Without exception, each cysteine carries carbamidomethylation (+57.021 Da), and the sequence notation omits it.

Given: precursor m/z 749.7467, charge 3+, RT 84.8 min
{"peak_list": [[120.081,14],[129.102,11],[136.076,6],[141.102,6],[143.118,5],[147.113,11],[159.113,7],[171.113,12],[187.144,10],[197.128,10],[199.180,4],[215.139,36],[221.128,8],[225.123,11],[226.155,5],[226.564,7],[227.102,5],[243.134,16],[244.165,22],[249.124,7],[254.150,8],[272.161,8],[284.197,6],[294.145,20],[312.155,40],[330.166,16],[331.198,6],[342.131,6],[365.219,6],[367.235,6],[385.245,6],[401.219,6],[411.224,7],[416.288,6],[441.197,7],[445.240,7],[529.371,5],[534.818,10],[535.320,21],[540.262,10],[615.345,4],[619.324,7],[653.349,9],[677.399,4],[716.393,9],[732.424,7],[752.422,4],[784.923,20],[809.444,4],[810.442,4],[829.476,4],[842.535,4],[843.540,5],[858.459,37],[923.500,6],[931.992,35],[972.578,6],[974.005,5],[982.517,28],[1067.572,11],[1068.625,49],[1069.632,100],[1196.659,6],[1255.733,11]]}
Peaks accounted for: 858.459 y16^2; 931.992 y17^2; 982.517 y18^2; 244.165 y2; 784.923 y15^2; 120.081 imm. F; 171.113 b2; 1067.572 y20^2; 129.102 y1-H2O; 147.113 y1; 716.393 y7; 272.161 GLT internal; 254.150 GLT-H2O internal; 445.240 y4; 367.235 b4-H2O; 284.197 b3; 331.198 y3; 385.245 b4; 1196.659 y12; 143.118 a2; 226.155 y2-H2O; 974.005 y18-NH3^2; 615.345 y6; 829.476 y8
Proposed peptides: {"LGLTFFSERPGNVLTAVNSPK": "highly likely"}
Mods: none; Monoisotopic mass: 2246.2059 Da; Share of listed intensity explained: 36%; Bonds covered: 14 of 20; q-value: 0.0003; Organism: Fervidobacterium pennivorans; Neutral mass: 2246.218 Da; Termini: one end was not made by the enzyme; Order taken from the database: S7-R9, P10-V13, A16-V17

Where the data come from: The biological source of the sample is Fervidobacterium pennivorans DSM 9078. Sample conditions: strain: DSM 9078; genome: CP003260. The protease used was trypsin. Acquired on Orbitrap Exploris 480.